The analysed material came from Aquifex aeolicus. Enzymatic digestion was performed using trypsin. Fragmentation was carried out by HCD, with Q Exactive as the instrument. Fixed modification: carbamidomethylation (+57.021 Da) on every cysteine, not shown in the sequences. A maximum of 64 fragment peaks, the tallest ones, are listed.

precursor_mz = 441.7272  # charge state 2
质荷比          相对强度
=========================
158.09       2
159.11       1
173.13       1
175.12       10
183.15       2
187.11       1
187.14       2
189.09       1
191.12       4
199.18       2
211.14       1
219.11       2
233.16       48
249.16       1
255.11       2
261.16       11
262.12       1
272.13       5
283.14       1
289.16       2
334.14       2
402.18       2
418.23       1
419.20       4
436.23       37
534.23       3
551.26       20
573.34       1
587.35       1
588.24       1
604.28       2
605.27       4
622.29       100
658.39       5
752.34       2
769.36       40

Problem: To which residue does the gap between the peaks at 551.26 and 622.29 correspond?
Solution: The residue matching the gap of 71.03 is alanine (A), residue mass 71.04.

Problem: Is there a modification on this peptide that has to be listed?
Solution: No modifications to list.

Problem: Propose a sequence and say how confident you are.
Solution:
#1 LFADFNR | 99%

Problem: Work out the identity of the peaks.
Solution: 158.09 y1-NH3; 175.12 y1; 191.12 int FA-CO; 219.11 int FA; 233.16 a2; 261.16 b2; 262.12 int FN; 272.13 y2-NH3; 289.16 y2; 334.14 int FAD; 419.20 y3-NH3; 436.23 y3; 534.23 y4-NH3; 551.26 y4; 604.28 y5-H2O; 605.27 y5-NH3; 622.29 y5; 752.34 y6-NH3; 769.36 y6

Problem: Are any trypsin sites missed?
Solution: None present.

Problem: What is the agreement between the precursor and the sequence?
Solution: The m/z calculates to 441.7271, so the error is +0.3 ppm.